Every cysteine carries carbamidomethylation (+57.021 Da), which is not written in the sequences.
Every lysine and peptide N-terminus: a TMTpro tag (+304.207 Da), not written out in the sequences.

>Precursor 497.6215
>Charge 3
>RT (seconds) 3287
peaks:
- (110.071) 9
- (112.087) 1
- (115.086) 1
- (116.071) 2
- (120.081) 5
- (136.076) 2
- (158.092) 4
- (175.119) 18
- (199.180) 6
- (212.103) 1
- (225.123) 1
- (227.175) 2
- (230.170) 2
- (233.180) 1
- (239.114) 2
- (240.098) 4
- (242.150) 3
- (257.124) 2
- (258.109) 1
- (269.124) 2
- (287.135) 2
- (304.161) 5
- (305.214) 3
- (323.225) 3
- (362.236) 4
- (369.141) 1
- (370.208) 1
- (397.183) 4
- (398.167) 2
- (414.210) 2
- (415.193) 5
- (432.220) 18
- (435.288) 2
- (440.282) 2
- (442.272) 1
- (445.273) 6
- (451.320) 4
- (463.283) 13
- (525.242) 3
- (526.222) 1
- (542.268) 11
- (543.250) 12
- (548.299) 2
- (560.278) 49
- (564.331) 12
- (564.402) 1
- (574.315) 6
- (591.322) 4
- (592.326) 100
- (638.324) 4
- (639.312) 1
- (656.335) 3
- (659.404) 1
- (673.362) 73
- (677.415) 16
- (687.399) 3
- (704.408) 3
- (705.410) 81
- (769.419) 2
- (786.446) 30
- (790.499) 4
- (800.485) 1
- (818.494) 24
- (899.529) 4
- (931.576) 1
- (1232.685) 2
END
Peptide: GTELLLQQER
Probability correct: 99%
PTMs: only the fixed ones; Calculated mass: 1489.8425 Da; Precursor mass error: +0.1 ppm; Intensity explained: 89%; Bond coverage: 9 of 9; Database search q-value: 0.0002; Source protein: Leucyl-cystinyl aminopeptidase (Lnpep, P97629); Taxon: Rattus norvegicus; Residues whose order the peaks leave open: none
Peak annotations:
y1	175.119
y2	304.161
y3	432.220
y4	560.278
y5	673.362
y6	786.446
y7	899.529
b1	362.236
b2	463.283
b3	592.326
b4	705.410
b5	818.494
b6	931.576
y1-NH3	158.092
y2-NH3	287.135
y3-H2O	414.210
y3-NH3	415.193
y4-H2O	542.268
y4-NH3	543.250
y5-NH3	656.335
y6-NH3	769.419
b2-H2O	445.273
b3-H2O	574.315
b4-H2O	687.399
b5-H2O	800.485
a2	435.288
a3	564.331
a4	677.415
a5	790.499
int(LL-CO)	199.180
int(LL)	227.175
int(QE-H2O)	240.098
int(LQ)	242.150
int(QQ)	257.124
int(QE)	258.109
int(LQQ)	370.208
imm. R-NH3	112.087
intact tag	305.214

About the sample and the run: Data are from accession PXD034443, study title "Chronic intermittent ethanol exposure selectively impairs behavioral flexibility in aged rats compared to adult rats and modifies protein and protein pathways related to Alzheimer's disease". Sample from Rattus norvegicus. Sample details: material: hippocampus; time: young adult (8 weeks old at start); tmt mix: ethanol gavage and water gavage rats; fraction: 22. The proteins had been digested by trypsin. Acquisition was done on Q Exactive HF.